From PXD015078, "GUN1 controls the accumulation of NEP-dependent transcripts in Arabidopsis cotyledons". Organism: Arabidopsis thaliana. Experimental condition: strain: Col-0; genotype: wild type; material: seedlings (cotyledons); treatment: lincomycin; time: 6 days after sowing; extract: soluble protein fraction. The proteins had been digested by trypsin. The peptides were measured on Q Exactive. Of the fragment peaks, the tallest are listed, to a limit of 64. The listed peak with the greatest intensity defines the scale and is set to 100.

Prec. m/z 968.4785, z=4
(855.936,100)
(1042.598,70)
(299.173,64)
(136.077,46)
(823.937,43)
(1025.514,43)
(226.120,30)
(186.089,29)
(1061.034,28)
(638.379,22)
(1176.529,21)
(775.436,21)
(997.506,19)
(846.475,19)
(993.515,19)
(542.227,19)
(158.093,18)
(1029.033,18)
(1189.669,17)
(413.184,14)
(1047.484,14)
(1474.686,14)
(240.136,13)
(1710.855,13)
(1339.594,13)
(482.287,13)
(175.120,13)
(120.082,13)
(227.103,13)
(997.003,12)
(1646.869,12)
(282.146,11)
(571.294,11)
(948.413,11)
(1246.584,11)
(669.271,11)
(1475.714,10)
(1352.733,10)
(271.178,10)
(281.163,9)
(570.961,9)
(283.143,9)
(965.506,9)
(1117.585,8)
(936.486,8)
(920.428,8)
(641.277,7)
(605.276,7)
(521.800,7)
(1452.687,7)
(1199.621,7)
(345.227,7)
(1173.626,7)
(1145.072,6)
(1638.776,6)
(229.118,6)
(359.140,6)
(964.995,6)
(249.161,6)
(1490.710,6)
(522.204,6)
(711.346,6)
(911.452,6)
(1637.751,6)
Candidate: NALPEWETTGFVEYIAGGPQPGGM[Oxidation]YFPVAHGVHAVR (firm)
Modified residues: oxidation on M24 | Chemical formula: C178H256N46O50S | Monoisotopic mass: 3869.8624 Da | Intensity explained: 84% | Backbone bonds with an ion: 19 of 35 | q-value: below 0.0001 | Protein's organism: Arabidopsis thaliana
Interpreted peaks: 120.082 = immonium F; 136.077 = immonium Y; 158.093 = a2; 175.120 = y1; 186.089 = b2; 226.120 = internal-PQ; 227.103 = internal-PE; 229.118 = internal-VE; 271.178 = a3; 281.163 = b3-H2O; 282.146 = b3-NH3; 283.143 = internal-GPQ; 299.173 = b3; 345.227 = y3; 359.140 = internal-PGGM[Oxidation]; 413.184 = internal-PEW; 482.287 = y4; 521.800 = y10²⁺; 522.204 = internal-PGGM[Oxidation]Y; 542.227 = internal-PEWE; 570.961 = y16³⁺; 571.294 = y16³⁺ isotope; 638.379 = y6; 669.271 = internal-PGGM[Oxidation]YF; 711.346 = b6; 775.436 = y7; 823.937 = y16-CH4SO²⁺; 846.475 = y8; 855.936 = y16²⁺; 911.452 = y17-NH3²⁺; 993.515 = y20-CH4SO²⁺; 997.003 = y19²⁺; 997.506 = y19²⁺ isotope; 1025.514 = y20²⁺; 1029.033 = y21-CH4SO²⁺; 1042.598 = y10; 1061.034 = y21²⁺; 1117.585 = y22²⁺; 1189.669 = y11; 1246.584 = b11; 1352.733 = y12; 1474.686 = b13; 1637.751 = b14; 1646.869 = y16-CH4SO; 1710.855 = y16